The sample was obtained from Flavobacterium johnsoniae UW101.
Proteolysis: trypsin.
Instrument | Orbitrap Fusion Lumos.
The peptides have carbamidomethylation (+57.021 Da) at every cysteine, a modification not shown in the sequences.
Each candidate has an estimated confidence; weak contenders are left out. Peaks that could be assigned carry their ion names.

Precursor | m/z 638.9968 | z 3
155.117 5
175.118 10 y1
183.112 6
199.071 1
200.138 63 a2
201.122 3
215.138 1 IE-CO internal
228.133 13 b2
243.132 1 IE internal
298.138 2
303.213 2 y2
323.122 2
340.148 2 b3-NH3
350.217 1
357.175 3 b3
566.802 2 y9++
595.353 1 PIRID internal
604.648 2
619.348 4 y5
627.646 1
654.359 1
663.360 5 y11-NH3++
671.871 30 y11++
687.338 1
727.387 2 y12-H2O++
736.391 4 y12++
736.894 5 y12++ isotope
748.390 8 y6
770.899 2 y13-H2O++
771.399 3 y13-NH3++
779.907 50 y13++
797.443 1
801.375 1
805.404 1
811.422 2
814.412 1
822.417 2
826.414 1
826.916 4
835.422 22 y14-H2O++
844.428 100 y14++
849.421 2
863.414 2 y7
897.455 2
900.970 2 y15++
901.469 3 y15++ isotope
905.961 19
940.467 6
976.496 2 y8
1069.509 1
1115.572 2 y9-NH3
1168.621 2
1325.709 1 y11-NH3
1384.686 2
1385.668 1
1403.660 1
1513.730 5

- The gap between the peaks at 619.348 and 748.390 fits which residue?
  For a gap of 129.042, the match is glutamate (E), with residue mass 129.043.

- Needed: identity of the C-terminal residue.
  R (arginine).

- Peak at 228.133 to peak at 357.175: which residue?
  gap=129.042; residue=glutamate (E); residue mass=129.043

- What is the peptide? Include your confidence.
  NIESEPIRIDETTNKR
Reliability: very high, 99%

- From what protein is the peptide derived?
  Glyoxalase/bleomycin resistance protein/dioxygenase (Fjoh_4919, A5FA50), residues 97 to 112.

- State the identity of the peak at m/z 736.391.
  m/z: 736.391 | Ion: y12++ | Description: the last 12 residues (EPIRIDETTNKR), charge 2+